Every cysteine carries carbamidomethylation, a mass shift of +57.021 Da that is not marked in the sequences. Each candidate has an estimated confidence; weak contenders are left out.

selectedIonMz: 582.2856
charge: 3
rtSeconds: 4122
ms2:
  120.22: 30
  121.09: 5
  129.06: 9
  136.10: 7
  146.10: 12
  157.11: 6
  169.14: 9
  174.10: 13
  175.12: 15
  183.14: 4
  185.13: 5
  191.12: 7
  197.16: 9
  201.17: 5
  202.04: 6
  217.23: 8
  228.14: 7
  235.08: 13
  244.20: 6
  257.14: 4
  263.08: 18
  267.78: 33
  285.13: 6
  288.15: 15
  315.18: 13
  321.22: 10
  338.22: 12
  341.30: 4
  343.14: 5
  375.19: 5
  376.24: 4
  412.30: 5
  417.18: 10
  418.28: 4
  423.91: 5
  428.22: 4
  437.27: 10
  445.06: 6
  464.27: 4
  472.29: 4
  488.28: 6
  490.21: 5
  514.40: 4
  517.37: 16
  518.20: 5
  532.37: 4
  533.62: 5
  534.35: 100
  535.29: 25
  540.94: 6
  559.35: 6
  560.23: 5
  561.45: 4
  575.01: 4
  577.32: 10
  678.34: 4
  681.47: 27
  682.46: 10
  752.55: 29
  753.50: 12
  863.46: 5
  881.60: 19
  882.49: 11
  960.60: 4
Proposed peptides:
  FDLNSPW[Trp->Kynurenin]EAFPVYR (85%)
Mods: oxidation to kynurenine on W7
Error: +5.3 ppm
Share of listed intensity explained: 66%
Protein: NADH dehydrogenase [ubiquinone] iron-sulfur protein 3, mitochondrial (NDUFS3, O75489)
Position in protein: 233-246
Taxon: Homo sapiens
Measured neutral mass: 1743.835 Da
Stretches of unproven order: F1-D2, L3-N4, P6-W7
Identified fragments:
120.22	imm. F
136.10	imm. Y
157.11	y1-H2O
175.12	y1
235.08	a2
263.08	b2
267.78	y4(2+)
321.22	y2-NH3
338.22	y2
341.30	y5(2+)
437.27	y3
472.29	b4-H2O
488.28	b8-H2O(2+)
490.21	b4
517.37	y4-NH3
518.20	y4-NH3 M+1
534.35	y4
535.29	y4 M+1
559.35	b5-H2O
577.32	b5
681.47	y5
682.46	y5 M+1
752.55	y6
753.50	y6 M+1
863.46	y7-H2O
881.60	y7
882.49	y7 M+1

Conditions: Derived from Homo sapiens. Sample conditions: material: endomyocardial biopsy, amyloid-rich microdissected area; clinical group: cardiac amyloidosis; extract: S-Trap tryptic digest. Digested with trypsin. Peptides were fragmented with HCD and the spectra were recorded on Orbitrap Fusion. The fragment scans are low resolution (about ±0.5 m/z).